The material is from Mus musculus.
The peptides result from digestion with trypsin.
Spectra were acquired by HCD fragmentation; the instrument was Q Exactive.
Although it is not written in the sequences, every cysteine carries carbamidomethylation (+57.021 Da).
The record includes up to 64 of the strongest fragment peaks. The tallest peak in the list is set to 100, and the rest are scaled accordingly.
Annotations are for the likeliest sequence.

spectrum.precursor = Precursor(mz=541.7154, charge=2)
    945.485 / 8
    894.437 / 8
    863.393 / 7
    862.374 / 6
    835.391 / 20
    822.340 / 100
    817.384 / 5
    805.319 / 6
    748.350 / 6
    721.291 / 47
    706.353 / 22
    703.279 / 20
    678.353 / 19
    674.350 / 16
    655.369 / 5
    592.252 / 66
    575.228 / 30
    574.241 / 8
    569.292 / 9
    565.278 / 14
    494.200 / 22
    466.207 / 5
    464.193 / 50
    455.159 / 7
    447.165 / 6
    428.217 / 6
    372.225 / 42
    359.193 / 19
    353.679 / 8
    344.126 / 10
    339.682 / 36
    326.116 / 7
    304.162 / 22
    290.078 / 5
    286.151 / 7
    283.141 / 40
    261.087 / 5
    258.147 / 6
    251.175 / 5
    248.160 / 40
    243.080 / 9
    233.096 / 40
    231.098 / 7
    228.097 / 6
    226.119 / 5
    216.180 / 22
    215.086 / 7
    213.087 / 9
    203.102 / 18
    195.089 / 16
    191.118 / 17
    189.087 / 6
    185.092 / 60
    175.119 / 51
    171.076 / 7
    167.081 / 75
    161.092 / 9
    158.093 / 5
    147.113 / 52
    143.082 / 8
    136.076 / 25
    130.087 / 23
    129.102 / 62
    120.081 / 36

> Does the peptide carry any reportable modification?
Negative.

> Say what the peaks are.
[(822.34, "y_6"), (592.25, "y_4"), (175.12, "y_1"), (464.19, "y_3"), (721.29, "y_5"), (233.10, "a_2"), (575.23, "y_4-NH3"), (304.16, "y_2"), (703.28, "y_5-H2O"), (344.13, "b_3-H2O"), (243.08, "b_2-H2O"), (574.24, "y_4-H2O"), (286.15, "y_2-H2O"), (805.32, "y_6-NH3"), (447.17, "y_3-NH3"), (158.09, "y_1-NH3"), (261.09, "b_2")]

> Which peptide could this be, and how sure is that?
EMTEQCER
ID confidence: 0.99
Other candidates: n/a

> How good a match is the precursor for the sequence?
Against the calculated m/z of 541.7157, the error is -0.6 ppm.

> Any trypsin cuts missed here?
There are none.

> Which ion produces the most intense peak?
mz=822.340; ion=y_6; description=the last 6 residues (TEQCER), charge 1+

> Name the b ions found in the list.
b2.